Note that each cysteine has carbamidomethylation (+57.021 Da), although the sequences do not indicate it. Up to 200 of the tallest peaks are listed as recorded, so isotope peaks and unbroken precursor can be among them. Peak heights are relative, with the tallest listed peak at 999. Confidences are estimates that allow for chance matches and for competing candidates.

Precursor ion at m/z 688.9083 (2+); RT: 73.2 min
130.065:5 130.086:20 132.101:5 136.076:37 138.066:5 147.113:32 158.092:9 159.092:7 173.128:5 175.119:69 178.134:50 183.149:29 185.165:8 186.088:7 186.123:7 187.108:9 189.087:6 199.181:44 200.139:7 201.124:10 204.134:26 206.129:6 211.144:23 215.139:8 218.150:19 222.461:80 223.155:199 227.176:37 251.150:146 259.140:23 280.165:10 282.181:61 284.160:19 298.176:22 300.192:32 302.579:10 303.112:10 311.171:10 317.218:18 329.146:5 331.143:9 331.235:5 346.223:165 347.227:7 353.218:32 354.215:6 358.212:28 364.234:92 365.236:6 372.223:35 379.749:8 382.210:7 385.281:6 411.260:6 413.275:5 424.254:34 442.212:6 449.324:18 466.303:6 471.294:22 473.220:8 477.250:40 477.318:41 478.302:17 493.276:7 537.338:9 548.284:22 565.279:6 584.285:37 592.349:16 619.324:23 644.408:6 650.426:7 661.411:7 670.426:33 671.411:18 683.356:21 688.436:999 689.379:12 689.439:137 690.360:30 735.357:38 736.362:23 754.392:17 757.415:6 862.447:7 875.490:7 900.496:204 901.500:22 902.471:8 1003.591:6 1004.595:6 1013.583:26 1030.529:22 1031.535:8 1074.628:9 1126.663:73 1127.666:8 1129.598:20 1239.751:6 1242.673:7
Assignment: HILIPIAAACVAK - high, 99%
Mods: only the fixed ones
Calculated mass: 1375.8010 Da
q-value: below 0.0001
From protein: Nudix hydrolase 3 (KK1_026874, A0A151S974)
Species: Cajanus cajan
Annotated peaks:
y1-NH3: 130.086
y1: 147.113
internal-IP-CO: 183.149
internal-IL-CO: 199.181
y2-H2O: 200.139
y2-NH3: 201.124
internal-IP: 211.144
y2: 218.150
a2: 223.155
internal-IL: 227.176
b2: 251.150
internal-PIA: 282.181
y3-NH3: 300.192
internal-AAC: 303.112
y3: 317.218
internal-ACV: 331.143
b3-H2O: 346.223
b3-H2O iso1: 347.227
internal-PIAA: 353.218
b3: 364.234
b3 iso1: 365.236
b7^2: 379.749
internal-PIAAA: 424.254
a4: 449.324
y4: 477.250
b4: 477.318
y5: 548.284
internal-PIAAAC: 584.285
y6: 619.324
y9: 900.496
y9 iso1: 901.500
y10: 1013.583
y11: 1126.663
y11 iso1: 1127.666
y12: 1239.751

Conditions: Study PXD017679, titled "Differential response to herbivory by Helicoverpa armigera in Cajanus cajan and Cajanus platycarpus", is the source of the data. Organism(s): Cajanus cajan. The proteins underwent trypsin digestion. Source instrument: Q Exactive HF.